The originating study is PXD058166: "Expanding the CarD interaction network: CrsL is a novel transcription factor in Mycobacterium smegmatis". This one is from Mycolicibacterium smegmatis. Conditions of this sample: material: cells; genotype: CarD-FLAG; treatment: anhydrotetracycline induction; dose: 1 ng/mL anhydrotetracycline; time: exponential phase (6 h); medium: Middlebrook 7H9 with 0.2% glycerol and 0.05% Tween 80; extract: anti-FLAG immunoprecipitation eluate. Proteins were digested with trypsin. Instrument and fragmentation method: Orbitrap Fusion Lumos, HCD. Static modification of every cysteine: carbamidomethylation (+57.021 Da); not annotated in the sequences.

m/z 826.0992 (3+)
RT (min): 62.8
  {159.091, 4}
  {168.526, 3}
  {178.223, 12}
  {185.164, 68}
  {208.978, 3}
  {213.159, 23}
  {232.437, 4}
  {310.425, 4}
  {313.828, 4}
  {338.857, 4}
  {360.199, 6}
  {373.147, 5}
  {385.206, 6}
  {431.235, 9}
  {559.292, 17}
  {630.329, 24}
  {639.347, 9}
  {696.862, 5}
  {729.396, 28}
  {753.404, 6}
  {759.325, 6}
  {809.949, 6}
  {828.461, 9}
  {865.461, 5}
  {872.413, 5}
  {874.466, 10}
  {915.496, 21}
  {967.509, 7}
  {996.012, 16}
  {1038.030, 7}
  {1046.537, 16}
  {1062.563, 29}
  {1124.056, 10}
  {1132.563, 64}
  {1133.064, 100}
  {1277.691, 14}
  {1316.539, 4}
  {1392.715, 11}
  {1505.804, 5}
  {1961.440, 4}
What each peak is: 360.199 -> y3 | 431.235 -> y4 | 559.292 -> y5 | 630.329 -> y6 | 729.396 -> y7 | 828.461 -> y8 | 915.496 -> y9 | 1062.563 -> y10 | 1277.691 -> y12 | 639.347 -> y12^2 | 1392.715 -> y13 | 696.862 -> y13^2 | 1505.804 -> y14 | 753.404 -> y14^2 | 809.949 -> y15^2 | 967.509 -> y17^2 | 996.012 -> y18^2 | 1046.537 -> y19^2 | 1132.563 -> y21^2 | 213.159 -> b2 | 385.206 -> b4 | 1038.030 -> y19-17^2 | 1124.056 -> y21-17^2 | 185.164 -> a2 | 373.147 -> int. GWE | 159.091 -> imm W | 1133.064 -> y21^2 isotope
ID: LVGDTGWELLDSKFSVVAQAANR
ID confidence: 99%
Runners-up: none in contention
Chemical formula: C110H174N30O35
Calculated mass: 2475.2758 Da
Matched intensity: 88%
Bond coverage: 16 of 22
Precursor neutral mass: 2475.276 Da
Stretches of unproven order: L1-V2, G3-D4, W7-E8, S12-K13, A21-R23